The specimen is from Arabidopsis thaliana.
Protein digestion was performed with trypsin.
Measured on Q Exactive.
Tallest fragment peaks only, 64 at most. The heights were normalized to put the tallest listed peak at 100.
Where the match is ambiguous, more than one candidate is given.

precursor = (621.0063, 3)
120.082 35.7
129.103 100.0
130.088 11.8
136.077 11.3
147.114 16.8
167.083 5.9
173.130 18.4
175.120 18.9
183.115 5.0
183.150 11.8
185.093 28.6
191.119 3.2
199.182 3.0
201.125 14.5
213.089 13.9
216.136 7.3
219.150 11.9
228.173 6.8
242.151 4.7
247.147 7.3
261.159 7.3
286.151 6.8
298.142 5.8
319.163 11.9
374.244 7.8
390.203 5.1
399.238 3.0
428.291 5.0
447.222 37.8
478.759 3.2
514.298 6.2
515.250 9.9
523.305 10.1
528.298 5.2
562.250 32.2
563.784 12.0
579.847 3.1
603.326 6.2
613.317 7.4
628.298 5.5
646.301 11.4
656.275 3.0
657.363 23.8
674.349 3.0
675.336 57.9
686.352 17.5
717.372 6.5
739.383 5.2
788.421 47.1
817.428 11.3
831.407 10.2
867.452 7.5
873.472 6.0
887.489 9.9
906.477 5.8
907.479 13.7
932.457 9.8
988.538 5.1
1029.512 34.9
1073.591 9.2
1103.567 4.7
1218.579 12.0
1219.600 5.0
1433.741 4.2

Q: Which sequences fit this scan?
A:
  KVTVSKDDTVILDGAGDK	99%

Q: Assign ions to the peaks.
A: y1 = 147.114, y3 = 319.163, y4 = 390.203, y5 = 447.222, y6 = 562.250, y7 = 675.336, y8 = 788.421, y9 = 887.489, y10 = 988.538, y11 = 1103.567, y12 = 1218.579, y14 = 1433.741, y14^2 = 717.372, y16^2 = 817.428, b2 = 228.173, b4 = 428.291, b8 = 873.472, b10 = 1073.591, y1-18 = 129.103, y1-17 = 130.088, b9-18^2 = 478.759, b10-18^2 = 528.298

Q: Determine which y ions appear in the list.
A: y1, y3, y4, y5, y6, y7, y8, y9, y10, y11, y12, y14 and y16.

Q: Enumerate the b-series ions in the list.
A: b2, b4, b8 and b10.

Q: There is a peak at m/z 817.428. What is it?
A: Ion y16^2 is the peak at m/z 817.428: the last 16 residues (TVSKDDTVILDGAGDK), charge 2+.